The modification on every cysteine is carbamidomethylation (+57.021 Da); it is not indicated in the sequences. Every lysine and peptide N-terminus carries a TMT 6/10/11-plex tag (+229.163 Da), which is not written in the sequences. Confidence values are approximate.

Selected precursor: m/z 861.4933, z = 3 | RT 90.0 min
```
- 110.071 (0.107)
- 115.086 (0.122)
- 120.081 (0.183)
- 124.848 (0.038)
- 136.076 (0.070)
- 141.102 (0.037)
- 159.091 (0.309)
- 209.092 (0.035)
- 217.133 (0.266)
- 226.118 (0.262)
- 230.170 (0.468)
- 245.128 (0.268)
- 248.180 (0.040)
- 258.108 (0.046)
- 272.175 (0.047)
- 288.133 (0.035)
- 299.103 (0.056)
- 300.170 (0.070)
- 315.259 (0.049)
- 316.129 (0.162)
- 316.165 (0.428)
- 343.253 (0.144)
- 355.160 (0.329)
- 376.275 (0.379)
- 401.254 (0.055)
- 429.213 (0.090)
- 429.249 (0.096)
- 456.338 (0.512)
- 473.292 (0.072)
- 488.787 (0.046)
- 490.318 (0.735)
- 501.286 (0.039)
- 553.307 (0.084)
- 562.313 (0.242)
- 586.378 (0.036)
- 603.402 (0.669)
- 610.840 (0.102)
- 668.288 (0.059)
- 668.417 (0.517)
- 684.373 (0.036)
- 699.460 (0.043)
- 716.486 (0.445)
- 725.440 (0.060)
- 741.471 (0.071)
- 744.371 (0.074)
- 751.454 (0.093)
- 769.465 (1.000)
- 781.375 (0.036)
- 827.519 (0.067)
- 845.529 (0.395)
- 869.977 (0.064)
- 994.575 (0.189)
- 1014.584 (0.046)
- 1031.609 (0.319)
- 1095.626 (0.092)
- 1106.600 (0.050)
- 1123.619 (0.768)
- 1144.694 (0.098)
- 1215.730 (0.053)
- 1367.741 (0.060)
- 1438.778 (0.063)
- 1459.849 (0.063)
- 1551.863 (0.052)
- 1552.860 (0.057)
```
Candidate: ILPDTPQEPFALWEILNK, probability 99%
Theoretical neutral mass: 2581.4562 Da | Explained intensity: 89% | Bonds covered: 14 of 17 | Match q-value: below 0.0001 | Protein match: Collagen alpha-1(XIV) chain (Col14a1, Q80X19) | Organism: Mus musculus | Neutral mass: 2581.458 Da | Residues whose order the peaks leave open: P3-D4, P6-Q7, P9-F10
What each peak is: 376.28 is y1 | 490.32 is y2 | 603.40 is y3 | 716.49 is y4 | 845.53 is y5 | 1031.61 is y6 | 1144.69 is y7 | 1215.73 is y8 | 1459.85 is y10 | 343.25 is b1 | 456.34 is b2 | 668.42 is b4 | 769.47 is b5 | 994.58 is b7 | 1123.62 is b8 | 1367.74 is b10 | 1438.78 is b11 | 1551.86 is b12 | 473.29 is y2-NH3 | 586.38 is y3-NH3 | 699.46 is y4-NH3 | 827.52 is y5-H2O | 1014.58 is y6-NH3 | 751.45 is b5-H2O | 1106.60 is b8-NH3 | 315.26 is a1 | 741.47 is a5 | 1095.63 is a8 | 217.13 is int(PF-CO) | 226.12 is int(PQ) | 245.13 is int(PF) | 258.11 is int(QE) | 272.18 is int(LW-CO) | 288.13 is int(WE-CO) | 300.17 is int(LW) | 316.13 is int(WE) | 316.17 is int(PFA) | 355.16 is int(PQE) | 429.21 is int(LWE) | 429.25 is int(PFAL) | 668.29 is int(PDTPQE) | 744.37 is int(PFALWE) | 120.08 is immonium F | 159.09 is immonium W | 230.17 is tag ion | 1552.86 is b12 M+1

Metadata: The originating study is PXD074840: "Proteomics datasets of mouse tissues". The sample was obtained from Mus musculus. Conditions of this sample: strain: C57BL/6N; sex: male and female mixed in TMT set. For digestion, trypsin was used. Which instrument and fragmentation? Orbitrap Exploris 240 and HCD.